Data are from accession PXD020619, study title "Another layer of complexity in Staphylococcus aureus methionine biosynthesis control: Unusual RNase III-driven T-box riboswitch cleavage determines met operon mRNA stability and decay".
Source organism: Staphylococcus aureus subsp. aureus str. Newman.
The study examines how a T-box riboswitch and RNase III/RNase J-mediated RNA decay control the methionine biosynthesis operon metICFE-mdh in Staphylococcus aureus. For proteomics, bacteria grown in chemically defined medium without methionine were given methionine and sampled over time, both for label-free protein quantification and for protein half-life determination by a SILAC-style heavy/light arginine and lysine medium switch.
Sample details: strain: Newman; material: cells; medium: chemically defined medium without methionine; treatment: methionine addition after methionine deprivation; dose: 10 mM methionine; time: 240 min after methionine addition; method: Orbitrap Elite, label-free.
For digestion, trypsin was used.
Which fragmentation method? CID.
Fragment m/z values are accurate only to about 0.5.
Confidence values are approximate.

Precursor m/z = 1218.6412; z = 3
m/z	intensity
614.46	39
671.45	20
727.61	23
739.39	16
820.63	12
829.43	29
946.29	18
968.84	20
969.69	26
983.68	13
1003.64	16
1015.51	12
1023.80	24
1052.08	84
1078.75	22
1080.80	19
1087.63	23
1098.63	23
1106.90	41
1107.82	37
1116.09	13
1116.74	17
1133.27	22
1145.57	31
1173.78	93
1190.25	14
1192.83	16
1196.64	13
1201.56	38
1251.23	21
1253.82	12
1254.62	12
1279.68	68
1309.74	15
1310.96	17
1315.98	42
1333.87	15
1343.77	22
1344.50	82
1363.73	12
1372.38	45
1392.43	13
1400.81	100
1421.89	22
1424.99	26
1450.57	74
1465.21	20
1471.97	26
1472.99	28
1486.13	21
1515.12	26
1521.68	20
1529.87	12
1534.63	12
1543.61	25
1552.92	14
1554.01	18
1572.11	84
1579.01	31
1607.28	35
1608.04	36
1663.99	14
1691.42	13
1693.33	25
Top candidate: GGVDLANEVLEVIDQPNSFK(+57.02)PLYELELPLEQK 35%
Peak annotations: 614.46 (y5), 727.61 (y6), 739.39 (b8-NH3), 946.29 (y15++), 969.69 (y8), 1080.80 (y9-H2O or b11-NH3), 1098.63 (y9), 1116.09 (y18++), 1196.64 (b12), 1279.68 (y21++), 1309.74 (b13), 1424.99 (b14), 1471.97 (y12), 1472.99 (y12 isotope), 1552.92 (b15), 1607.28 (y27++)